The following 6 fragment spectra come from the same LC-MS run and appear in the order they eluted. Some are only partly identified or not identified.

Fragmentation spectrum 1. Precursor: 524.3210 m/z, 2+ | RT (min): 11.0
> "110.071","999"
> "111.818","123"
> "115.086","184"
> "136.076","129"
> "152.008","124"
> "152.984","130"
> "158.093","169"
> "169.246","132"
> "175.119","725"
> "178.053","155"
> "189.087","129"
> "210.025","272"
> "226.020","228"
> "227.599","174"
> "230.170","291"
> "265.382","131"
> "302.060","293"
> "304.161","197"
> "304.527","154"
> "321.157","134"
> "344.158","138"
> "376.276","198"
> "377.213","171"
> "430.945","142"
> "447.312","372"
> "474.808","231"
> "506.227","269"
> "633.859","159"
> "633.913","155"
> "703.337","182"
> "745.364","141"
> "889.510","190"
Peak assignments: no assignments
Proposed sequence: not identified
Precursor neutral mass: 1046.627 Da

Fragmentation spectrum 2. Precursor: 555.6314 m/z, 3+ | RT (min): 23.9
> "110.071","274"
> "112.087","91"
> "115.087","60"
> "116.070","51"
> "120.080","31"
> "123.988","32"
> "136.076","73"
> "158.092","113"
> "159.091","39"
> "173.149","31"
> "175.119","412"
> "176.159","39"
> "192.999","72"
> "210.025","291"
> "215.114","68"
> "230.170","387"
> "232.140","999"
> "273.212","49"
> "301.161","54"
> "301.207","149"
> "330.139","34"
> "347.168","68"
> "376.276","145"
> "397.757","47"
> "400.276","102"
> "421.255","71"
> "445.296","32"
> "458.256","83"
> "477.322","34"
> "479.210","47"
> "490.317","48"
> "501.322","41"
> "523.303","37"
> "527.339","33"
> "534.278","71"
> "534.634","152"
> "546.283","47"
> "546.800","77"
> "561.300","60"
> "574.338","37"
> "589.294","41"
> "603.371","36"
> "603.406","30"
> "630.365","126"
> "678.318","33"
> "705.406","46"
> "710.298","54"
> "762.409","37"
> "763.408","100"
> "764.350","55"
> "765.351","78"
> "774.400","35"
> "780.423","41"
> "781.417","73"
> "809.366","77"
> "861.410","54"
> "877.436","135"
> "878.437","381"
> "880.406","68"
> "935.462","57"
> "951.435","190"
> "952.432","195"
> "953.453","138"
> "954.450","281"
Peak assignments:
intact tag: 230.170
y(1): 376.276
b(2): 458.256
y(2): 477.322
a(3): 561.300
y(3)-NH3: 574.338
b(3): 589.294
y(4): 705.406
b(6): 861.410
Proposed sequence: [TMT6plex]-NNMQSGVNNTK[TMT6plex]
ID confidence: 0.75
Precursor neutral mass: 1663.872 Da

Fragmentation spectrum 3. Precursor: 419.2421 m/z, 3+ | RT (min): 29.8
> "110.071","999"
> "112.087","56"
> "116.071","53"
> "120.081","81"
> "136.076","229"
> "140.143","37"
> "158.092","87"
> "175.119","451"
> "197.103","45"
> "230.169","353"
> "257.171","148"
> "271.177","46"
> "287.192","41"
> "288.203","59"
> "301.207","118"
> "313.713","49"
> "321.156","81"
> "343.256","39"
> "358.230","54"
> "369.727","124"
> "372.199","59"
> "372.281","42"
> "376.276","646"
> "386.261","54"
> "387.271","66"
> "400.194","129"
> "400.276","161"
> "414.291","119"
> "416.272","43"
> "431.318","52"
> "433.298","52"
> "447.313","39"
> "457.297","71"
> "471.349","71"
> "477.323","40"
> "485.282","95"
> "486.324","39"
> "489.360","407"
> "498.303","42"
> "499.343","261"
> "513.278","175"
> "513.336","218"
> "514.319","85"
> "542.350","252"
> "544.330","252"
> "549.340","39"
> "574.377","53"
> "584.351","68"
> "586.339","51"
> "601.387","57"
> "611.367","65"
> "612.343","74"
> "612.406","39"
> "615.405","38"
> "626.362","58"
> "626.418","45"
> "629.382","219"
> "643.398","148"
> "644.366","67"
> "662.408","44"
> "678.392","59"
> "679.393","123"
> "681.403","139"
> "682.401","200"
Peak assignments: no assignments
Proposed sequence: unidentified
Precursor neutral mass: 1254.704 Da

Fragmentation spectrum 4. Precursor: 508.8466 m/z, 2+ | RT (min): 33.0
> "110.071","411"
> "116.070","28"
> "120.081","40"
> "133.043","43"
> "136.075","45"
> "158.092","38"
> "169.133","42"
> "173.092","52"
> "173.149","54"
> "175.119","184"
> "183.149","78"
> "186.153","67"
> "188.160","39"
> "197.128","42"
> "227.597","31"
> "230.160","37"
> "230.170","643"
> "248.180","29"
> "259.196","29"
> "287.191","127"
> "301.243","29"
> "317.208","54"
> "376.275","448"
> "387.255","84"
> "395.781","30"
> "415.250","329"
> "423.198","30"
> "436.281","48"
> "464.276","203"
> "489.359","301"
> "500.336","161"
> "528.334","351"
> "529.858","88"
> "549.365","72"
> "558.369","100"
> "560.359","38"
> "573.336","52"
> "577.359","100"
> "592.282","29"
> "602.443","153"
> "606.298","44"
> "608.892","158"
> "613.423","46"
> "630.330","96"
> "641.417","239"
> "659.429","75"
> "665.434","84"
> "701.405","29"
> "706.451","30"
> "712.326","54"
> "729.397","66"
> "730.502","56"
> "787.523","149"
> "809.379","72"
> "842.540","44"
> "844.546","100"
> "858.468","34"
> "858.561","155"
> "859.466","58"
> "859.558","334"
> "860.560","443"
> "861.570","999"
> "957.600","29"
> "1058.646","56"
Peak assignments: no assignments
Proposed sequence: no confident match
Precursor neutral mass: 1015.679 Da

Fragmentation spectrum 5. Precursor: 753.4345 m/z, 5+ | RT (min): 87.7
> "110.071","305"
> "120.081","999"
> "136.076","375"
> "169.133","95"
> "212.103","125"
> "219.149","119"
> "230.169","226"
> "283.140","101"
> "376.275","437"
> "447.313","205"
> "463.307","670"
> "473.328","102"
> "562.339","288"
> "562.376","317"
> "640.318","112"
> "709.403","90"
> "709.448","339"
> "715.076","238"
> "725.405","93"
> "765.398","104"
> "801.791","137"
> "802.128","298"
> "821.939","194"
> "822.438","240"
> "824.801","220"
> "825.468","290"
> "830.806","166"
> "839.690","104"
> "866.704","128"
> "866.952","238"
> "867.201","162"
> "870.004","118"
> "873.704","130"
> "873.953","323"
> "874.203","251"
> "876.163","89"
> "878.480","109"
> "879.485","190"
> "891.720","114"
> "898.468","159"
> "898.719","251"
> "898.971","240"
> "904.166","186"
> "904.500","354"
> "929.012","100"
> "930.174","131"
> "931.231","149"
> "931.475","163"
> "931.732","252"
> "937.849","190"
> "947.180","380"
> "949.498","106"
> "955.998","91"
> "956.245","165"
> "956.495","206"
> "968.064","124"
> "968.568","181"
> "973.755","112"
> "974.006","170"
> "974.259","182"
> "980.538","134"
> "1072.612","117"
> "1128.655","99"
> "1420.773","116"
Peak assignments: no assignments
Proposed sequence: unassigned
Precursor neutral mass: 3762.136 Da

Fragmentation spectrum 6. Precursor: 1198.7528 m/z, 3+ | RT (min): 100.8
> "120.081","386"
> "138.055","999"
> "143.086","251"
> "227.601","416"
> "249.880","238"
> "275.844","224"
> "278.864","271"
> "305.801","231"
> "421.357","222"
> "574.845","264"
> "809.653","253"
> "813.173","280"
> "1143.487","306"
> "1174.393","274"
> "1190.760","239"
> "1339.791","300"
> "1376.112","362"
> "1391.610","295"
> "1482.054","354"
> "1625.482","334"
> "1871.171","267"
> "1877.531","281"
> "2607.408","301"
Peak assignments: no assignments
Proposed sequence: not identified
Precursor neutral mass: 3593.237 Da

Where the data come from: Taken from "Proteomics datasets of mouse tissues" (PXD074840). Species of origin: Mus musculus. Tissue lysis in RIPA, acetone precipitation, trypsin digestion, TMT11plex labelling, ZIC-HILIC glycopeptide enrichment; Vanquish Neo nanoLC, Orbitrap Exploris 240, DDA stepped HCD. Sample conditions: strain: C57BL/6N; sex: male and female mixed in TMT set. Peptides were produced with trypsin as the protease. Instrument: Orbitrap Exploris 240, HCD.